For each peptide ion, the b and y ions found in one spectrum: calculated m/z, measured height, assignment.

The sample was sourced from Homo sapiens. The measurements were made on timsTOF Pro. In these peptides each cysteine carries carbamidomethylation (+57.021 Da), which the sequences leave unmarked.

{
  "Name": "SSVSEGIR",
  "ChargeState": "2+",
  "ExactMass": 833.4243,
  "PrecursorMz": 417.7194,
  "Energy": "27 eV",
  "peak_list": [[288.203, 100, "y2+"], [474.267, 91, "y4+"], [561.299, 78, "y5+"], [660.367, 64, "y6+"], [747.400, 92, "y7+"]]
}

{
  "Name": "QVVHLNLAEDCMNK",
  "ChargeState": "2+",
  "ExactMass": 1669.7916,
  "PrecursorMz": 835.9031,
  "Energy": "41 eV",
  "peak_list": [[228.134, 100, "b2+"], [464.262, 46, "b4+"], [552.227, 48, "y4+"], [577.346, 41, "b5+"], [667.254, 46, "y5+"], [691.389, 38, "b6+"], [796.296, 64, "y6+"], [804.473, 43, "b7+"], [867.333, 42, "y7+"], [875.510, 54, "b8+"], [980.418, 46, "y8+"], [1094.460, 60, "y9+"], [1119.579, 25, "b10+"], [1207.545, 41, "y10+"], [1344.604, 36, "y11+"], [1524.693, 11, "b13+"]]
}

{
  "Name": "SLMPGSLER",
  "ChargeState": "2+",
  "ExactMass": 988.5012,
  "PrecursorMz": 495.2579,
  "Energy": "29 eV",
  "peak_list": [[201.123, 31, "b2+"], [417.246, 19, "y3+"], [561.299, 13, "y5+"], [658.352, 100, "y6+"], [789.392, 12, "y7+"]]
}